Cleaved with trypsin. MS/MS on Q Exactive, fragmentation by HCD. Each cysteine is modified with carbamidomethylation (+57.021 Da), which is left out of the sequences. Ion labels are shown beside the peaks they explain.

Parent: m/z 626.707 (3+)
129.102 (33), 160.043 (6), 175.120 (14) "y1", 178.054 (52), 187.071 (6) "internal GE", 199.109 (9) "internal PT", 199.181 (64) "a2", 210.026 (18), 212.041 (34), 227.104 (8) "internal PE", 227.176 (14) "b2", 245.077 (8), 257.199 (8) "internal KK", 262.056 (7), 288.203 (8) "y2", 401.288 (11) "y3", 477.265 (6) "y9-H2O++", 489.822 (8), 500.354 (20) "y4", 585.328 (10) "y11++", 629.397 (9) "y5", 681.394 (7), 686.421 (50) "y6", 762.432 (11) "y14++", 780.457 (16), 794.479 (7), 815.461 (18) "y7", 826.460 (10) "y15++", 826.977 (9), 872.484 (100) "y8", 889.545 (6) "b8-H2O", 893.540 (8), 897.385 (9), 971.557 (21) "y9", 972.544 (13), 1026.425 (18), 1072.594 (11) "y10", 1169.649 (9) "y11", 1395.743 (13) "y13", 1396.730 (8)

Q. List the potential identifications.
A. ILKKPEPTVGEGEVLIR 99%

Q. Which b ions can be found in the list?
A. b2.